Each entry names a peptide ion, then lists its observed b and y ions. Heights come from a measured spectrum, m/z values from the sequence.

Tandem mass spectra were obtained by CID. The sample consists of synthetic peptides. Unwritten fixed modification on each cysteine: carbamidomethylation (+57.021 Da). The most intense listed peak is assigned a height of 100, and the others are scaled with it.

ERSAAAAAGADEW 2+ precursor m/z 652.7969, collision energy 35
1. 205.097 : 14.3 (y1)
2. 334.140 : 9.5 (y2)
3. 373.183 : 4.8 (b3)
4. 428.717 : 9.5 (b10 2+)
5. 444.220 : 14.3 (b4)
6. 449.167 : 14.3 (y3)
7. 486.231 : 9.5 (b11 2+)
8. 515.257 : 23.8 (b5)
9. 520.204 : 9.5 (y4)
10. 550.752 : 100.0 (b12 2+)
11. 577.225 : 33.3 (y5)
12. 586.294 : 33.3 (b6)
13. 588.276 : 81.0 (y12 2+)
14. 719.299 : 14.3 (y7)
15. 728.369 : 33.3 (b8)
16. 785.390 : 23.8 (b9)
17. 790.337 : 9.5 (y8)
18. 856.427 : 33.3 (b10)
19. 861.374 : 4.8 (y9)
20. 971.454 : 14.3 (b11)
21. 1100.497 : 33.3 (b12)

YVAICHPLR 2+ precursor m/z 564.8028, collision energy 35
1. 175.119 : 3.0 (y1)
2. 263.139 : 25.0 (b2)
3. 288.203 : 1.0 (y2)
4. 334.176 : 26.0 (b3)
5. 341.676 : 9.0 (y5 2+)
6. 385.256 : 29.0 (y3)
7. 398.218 : 7.0 (y6 2+)
8. 433.737 : 100.0 (y7 2+)
9. 447.260 : 4.0 (b4)
10. 483.271 : 11.0 (y8 2+)
11. 522.315 : 31.0 (y4)
12. 607.291 : 3.0 (b5)
13. 682.345 : 74.0 (y5)
14. 744.350 : 16.0 (b6)
15. 795.429 : 30.0 (y6)
16. 866.466 : 83.0 (y7)
17. 954.487 : 5.0 (b8)
18. 965.535 : 1.0 (y8)

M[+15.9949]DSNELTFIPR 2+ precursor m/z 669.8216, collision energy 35
1. 263.070 : 12.0 (b2)
2. 272.172 : 100.0 (y2)
3. 350.102 : 5.0 (b3)
4. 373.732 : 2.0 (y6 2+)
5. 385.256 : 67.0 (y3)
6. 438.253 : 1.0 (y7 2+)
7. 464.145 : 6.0 (b4)
8. 495.274 : 2.0 (y8 2+)
9. 532.324 : 42.0 (y4)
10. 538.790 : 3.0 (y9 2+)
11. 593.187 : 23.0 (b5)
12. 596.304 : 3.0 (y10 2+)
13. 633.372 : 64.0 (y5)
14. 706.271 : 17.0 (b6)
15. 746.456 : 33.0 (y6)
16. 807.319 : 14.0 (b7)
17. 875.499 : 13.0 (y7)
18. 954.387 : 27.0 (b8)
19. 989.541 : 15.0 (y8)
20. 1067.471 : 64.0 (b9)
21. 1076.573 : 15.0 (y9)
22. 1164.524 : 3.0 (b10)
23. 1191.600 : 3.0 (y10)

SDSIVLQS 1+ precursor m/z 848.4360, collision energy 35
1. 290.098 : 1.0 (b3)
2. 347.193 : 7.0 (y3)
3. 403.182 : 5.0 (b4)
4. 446.261 : 10.0 (y4)
5. 502.251 : 46.0 (b5)
6. 559.345 : 4.0 (y5)
7. 615.335 : 86.0 (b6)
8. 646.377 : 4.0 (y6)
9. 743.393 : 100.0 (b7)

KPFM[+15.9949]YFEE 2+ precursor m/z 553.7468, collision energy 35
1. 226.155 : 10.0 (b2)
2. 277.103 : 18.0 (y2)
3. 342.165 : 4.0 (b5 2+)
4. 373.223 : 4.0 (b3)
5. 415.699 : 6.0 (b6 2+)
6. 424.171 : 8.0 (y3)
7. 480.220 : 26.0 (b7 2+)
8. 520.259 : 15.0 (b4)
9. 587.235 : 11.0 (y4)
10. 683.322 : 13.0 (b5)
11. 734.270 : 5.0 (y5)
12. 830.391 : 56.0 (b6)
13. 881.339 : 9.0 (y6)
14. 959.433 : 100.0 (b7)

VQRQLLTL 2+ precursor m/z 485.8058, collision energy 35
1. 228.134 : 5.0 (b2)
2. 233.150 : 56.0 (y2)
3. 346.234 : 10.0 (y3)
4. 369.735 : 8.0 (b6 2+)
5. 384.235 : 8.0 (b3)
6. 420.259 : 58.0 (b7 2+)
7. 436.272 : 2.0 (y7 2+)
8. 459.318 : 4.0 (y4)
9. 512.294 : 5.0 (b4)
10. 587.376 : 3.0 (y5)
11. 625.378 : 28.0 (b5)
12. 738.462 : 100.0 (b6)
13. 743.477 : 14.0 (y6)
14. 839.510 : 10.0 (b7)

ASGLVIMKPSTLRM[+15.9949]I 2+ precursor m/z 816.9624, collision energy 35
1. 329.182 : 8.0 (b4)
2. 400.739 : 8.0 (b8 2+)
3. 428.250 : 24.0 (b5)
4. 435.238 : 3.0 (y3)
5. 481.279 : 4.0 (y8 2+)
6. 541.334 : 22.0 (b6)
7. 543.305 : 1.0 (b11 2+)
8. 546.799 : 3.0 (y9 2+)
9. 548.323 : 2.0 (y4)
10. 599.847 : 17.0 (b12 2+)
11. 603.341 : 11.0 (y10 2+)
12. 649.370 : 4.0 (y5)
13. 652.875 : 11.0 (y11 2+)
14. 672.375 : 19.0 (b7)
15. 677.897 : 13.0 (b13 2+)
16. 709.417 : 9.0 (y12 2+)
17. 736.402 : 6.0 (y6)
18. 737.928 : 16.0 (y13 2+)
19. 751.415 : 12.0 (b14 2+)
20. 781.444 : 17.0 (y14 2+)
21. 800.470 : 24.0 (b8)
22. 833.455 : 100.0 (y7)
23. 897.523 : 15.0 (b9)
24. 961.550 : 36.0 (y8)
25. 1092.590 : 58.0 (y9)
26. 1198.686 : 2.0 (b12)
27. 1205.674 : 41.0 (y10)
28. 1304.743 : 9.0 (y11)
29. 1354.787 : 1.0 (b13)

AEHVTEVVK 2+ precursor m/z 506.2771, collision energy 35
1. 201.087 : 2.0 (b2)
2. 246.181 : 2.0 (y2)
3. 338.146 : 11.0 (b3)
4. 345.250 : 3.0 (y3)
5. 406.237 : 100.0 (y7 2+)
6. 437.214 : 6.0 (b4)
7. 470.759 : 4.0 (y8 2+)
8. 474.292 : 3.0 (y4)
9. 538.262 : 2.0 (b5)
10. 575.340 : 16.0 (y5)
11. 667.305 : 3.0 (b6)
12. 674.408 : 21.0 (y6)
13. 766.373 : 5.0 (b7)
14. 811.467 : 10.0 (y7)
15. 865.441 : 8.0 (b8)

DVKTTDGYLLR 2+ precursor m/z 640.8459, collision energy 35
1. 288.203 : 2.0 (y2)
2. 343.198 : 4.0 (b3)
3. 401.287 : 4.0 (y3)
4. 444.245 : 10.0 (b4)
5. 533.798 : 100.0 (y9 2+)
6. 545.293 : 6.0 (b5)
7. 564.350 : 3.0 (y4)
8. 583.332 : 94.0 (y10 2+)
9. 621.372 : 48.0 (y5)
10. 660.320 : 18.0 (b6)
11. 736.399 : 13.0 (y6)
12. 837.446 : 39.0 (y7)
13. 938.494 : 74.0 (y8)
14. 1066.589 : 6.0 (y9)
15. 1106.573 : 2.0 (b10)

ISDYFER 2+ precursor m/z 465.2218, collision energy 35
1. 175.119 : 3.0 (y1)
2. 201.123 : 27.0 (b2)
3. 304.162 : 5.0 (y2)
4. 316.150 : 8.0 (b3)
5. 408.680 : 1.0 (y6 2+)
6. 451.230 : 28.0 (y3)
7. 479.214 : 5.0 (b4)
8. 614.293 : 21.0 (y4)
9. 626.282 : 2.0 (b5)
10. 729.320 : 100.0 (y5)
11. 755.325 : 3.0 (b6)
12. 816.352 : 56.0 (y6)

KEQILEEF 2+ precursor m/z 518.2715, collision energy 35
1. 166.086 : 43.0 (y1)
2. 258.145 : 3.0 (b2)
3. 295.129 : 29.0 (y2)
4. 306.689 : 1.0 (b5 2+)
5. 371.211 : 11.0 (b6 2+)
6. 386.203 : 14.0 (b3)
7. 424.171 : 48.0 (y3)
8. 435.732 : 25.0 (b7 2+)
9. 499.287 : 57.0 (b4)
10. 537.255 : 37.0 (y4)
11. 612.372 : 100.0 (b5)
12. 650.340 : 16.0 (y5)
13. 741.414 : 94.0 (b6)
14. 778.398 : 5.0 (y6)
15. 870.457 : 96.0 (b7)

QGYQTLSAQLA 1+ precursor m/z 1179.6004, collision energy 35
1. 477.209 : 2.4 (b4)
2. 489.267 : 2.4 (y5)
3. 602.351 : 3.5 (y6)
4. 691.341 : 10.6 (b6)
5. 703.398 : 7.1 (y7)
6. 778.373 : 5.9 (b7)
7. 831.457 : 21.2 (y8)
8. 849.410 : 18.8 (b8)
9. 977.469 : 38.8 (b9)
10. 994.520 : 2.4 (y9)
11. 1051.542 : 2.4 (y10)
12. 1090.553 : 100.0 (b10)

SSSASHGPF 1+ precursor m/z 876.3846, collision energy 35
1. 263.139 : 1.0 (y2)
2. 320.160 : 5.0 (y3)
3. 420.173 : 2.0 (b5)
4. 457.219 : 34.0 (y4)
5. 544.251 : 19.0 (y5)
6. 557.231 : 41.0 (b6)
7. 614.253 : 100.0 (b7)
8. 615.289 : 14.0 (y6)
9. 702.321 : 14.0 (y7)
10. 711.306 : 5.0 (b8)
11. 789.353 : 3.0 (y8)

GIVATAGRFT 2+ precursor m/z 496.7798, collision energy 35
1. 171.113 : 6.0 (b2)
2. 267.134 : 17.0 (y2)
3. 270.181 : 22.0 (b3)
4. 276.150 : 1.0 (y5 2+)
5. 326.674 : 3.0 (y6 2+)
6. 341.218 : 23.0 (b4)
7. 362.193 : 2.0 (y7 2+)
8. 363.716 : 14.0 (b8 2+)
9. 411.727 : 23.0 (y8 2+)
10. 423.235 : 29.0 (y3)
11. 437.251 : 41.0 (b9 2+)
12. 442.266 : 28.0 (b5)
13. 468.269 : 32.0 (y9 2+)
14. 480.257 : 100.0 (y4)
15. 513.303 : 44.0 (b6)
16. 551.294 : 40.0 (y5)
17. 570.325 : 6.0 (b7)
18. 652.341 : 47.0 (y6)
19. 723.378 : 36.0 (y7)
20. 726.426 : 39.0 (b8)
21. 822.447 : 13.0 (y8)
22. 873.494 : 36.0 (b9)